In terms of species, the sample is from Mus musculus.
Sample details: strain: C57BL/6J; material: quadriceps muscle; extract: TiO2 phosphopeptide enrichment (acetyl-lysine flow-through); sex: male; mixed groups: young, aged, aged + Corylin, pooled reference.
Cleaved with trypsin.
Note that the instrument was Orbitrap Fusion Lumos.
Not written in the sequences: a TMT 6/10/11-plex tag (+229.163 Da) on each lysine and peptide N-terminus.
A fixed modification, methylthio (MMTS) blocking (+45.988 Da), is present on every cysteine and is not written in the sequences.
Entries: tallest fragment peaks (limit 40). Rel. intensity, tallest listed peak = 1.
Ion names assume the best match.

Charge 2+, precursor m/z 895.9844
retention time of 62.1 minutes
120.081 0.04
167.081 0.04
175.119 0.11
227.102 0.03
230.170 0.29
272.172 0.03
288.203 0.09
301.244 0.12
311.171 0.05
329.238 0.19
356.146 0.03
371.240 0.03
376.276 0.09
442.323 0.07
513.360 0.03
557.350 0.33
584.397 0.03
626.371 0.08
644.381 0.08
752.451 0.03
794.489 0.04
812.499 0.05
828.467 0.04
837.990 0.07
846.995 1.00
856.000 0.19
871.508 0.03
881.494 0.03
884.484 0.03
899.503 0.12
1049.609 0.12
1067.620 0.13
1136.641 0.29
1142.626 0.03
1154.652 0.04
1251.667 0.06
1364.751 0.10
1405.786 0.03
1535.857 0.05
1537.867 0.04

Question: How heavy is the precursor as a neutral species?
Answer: It is 1789.954 Da, since (m/z − 1.00728) × 2 gives that value.

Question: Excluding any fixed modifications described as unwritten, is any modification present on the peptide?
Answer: Yes. To be listed: phosphorylation on T12.

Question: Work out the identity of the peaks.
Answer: 175.119 y1, 230.170 whole tag, 288.203 y2, 301.244 a1, 311.171 internal-PVN, 329.238 b1, 371.240 y3-H3PO4, 442.323 b2, 557.350 b3, 626.371 b4-H2O, 644.381 b4, 794.489 y7-H3PO4, 828.467 b6, 846.995 p-H3PO4^2, 871.508 a7, 881.494 b7-H2O, 899.503 b7, 1049.609 y10-H3PO4, 1136.641 y11-H3PO4, 1251.667 y12-H3PO4, 1364.751 y13-H3PO4, 1405.786 b12-H3PO4

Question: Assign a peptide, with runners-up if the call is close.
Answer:
* VLDSPSAPVNLT[Phospho]IR - 98%